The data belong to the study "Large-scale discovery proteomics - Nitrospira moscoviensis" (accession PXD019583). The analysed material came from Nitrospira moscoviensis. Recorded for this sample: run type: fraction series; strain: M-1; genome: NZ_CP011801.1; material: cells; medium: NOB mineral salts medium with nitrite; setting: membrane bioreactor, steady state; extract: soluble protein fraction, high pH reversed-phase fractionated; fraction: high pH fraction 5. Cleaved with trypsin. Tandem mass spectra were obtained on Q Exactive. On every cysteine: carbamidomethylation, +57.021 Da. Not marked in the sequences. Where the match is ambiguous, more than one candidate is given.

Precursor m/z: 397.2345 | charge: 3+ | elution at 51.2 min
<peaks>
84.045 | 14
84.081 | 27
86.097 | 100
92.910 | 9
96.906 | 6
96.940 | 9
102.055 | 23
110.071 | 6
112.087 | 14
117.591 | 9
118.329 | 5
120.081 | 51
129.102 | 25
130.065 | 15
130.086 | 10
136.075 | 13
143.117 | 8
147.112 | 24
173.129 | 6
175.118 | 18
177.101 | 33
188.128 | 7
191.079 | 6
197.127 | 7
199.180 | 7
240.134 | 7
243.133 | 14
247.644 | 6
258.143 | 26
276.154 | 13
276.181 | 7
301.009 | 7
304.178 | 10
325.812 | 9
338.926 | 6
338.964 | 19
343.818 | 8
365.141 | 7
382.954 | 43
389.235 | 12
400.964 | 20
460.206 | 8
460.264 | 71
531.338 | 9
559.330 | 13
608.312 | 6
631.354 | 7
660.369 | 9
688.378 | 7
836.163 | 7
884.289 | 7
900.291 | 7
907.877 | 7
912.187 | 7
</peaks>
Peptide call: RFVGVELLEK (99%)
Modifications: none; Theoretical neutral mass: 1188.6867 Da; Mass error: -4.2 ppm; Protein match: Aminomethyltransferase (gcvT, A0A0K2G6S5); Residues: 283-292; Protein's organism: Nitrospira moscoviensis; Order not fixed by the main ion series: R1-F2, V3-G4
Ions assigned:
  86.10 immonium L/I
  460.26 b4
  120.08 immonium F
  84.08 immonium K-NH3
  258.14 y2-H2O
  129.10 y1-H2O
  147.11 y1
  102.06 immonium E
  243.13 internal EL
  112.09 immonium R-NH3
  84.05 immonium E-H2O
  276.15 y2
  559.33 b5
  389.24 y3
  130.09 y1-NH3
  304.18 b2
  531.34 a5
  688.38 b6
  631.35 y5
  276.18 a2